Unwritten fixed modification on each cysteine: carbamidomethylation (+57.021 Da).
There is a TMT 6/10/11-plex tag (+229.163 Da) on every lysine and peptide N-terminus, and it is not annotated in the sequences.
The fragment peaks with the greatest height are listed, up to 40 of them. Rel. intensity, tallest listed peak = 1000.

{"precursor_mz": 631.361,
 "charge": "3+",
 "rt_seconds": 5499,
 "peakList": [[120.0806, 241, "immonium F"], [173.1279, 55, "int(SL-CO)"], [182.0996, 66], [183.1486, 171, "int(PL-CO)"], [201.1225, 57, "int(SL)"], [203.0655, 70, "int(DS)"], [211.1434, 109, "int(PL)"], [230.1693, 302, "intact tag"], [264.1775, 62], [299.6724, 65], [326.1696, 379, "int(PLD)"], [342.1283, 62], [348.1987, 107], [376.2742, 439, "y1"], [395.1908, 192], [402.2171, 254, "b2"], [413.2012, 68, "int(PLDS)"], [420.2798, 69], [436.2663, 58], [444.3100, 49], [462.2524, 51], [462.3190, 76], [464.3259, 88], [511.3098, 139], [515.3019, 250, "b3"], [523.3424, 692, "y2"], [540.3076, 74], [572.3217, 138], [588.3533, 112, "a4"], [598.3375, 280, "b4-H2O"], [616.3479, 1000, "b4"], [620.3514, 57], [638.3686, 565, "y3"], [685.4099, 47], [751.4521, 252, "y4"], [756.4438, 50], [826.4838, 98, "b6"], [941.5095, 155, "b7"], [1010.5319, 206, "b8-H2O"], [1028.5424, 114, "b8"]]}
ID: GDLTPLDSLIDFK - 0.99
Mods: only the fixed ones
Molecular formula: C81[13C]8H144N16[15N]2O26
Monoisotopic mass: 1891.0708 Da
Bonds covered: 10 of 12
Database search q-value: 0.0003
Precursor neutral mass: 1891.061 Da
Residues whose order the peaks leave open: G1-D2, P5-L6

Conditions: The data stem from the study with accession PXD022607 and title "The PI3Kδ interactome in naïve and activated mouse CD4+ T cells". The sample analysed here came from Mus musculus. Conditions of this sample: material: CD4+ T cell blasts; extract: streptavidin affinity purification; mixed: p110δ-AviTag vs control pull-down, unstimulated vs TCR-stimulated. Protease for the digest: trypsin. Fragmentation by HCD; spectra measured on Q Exactive Plus.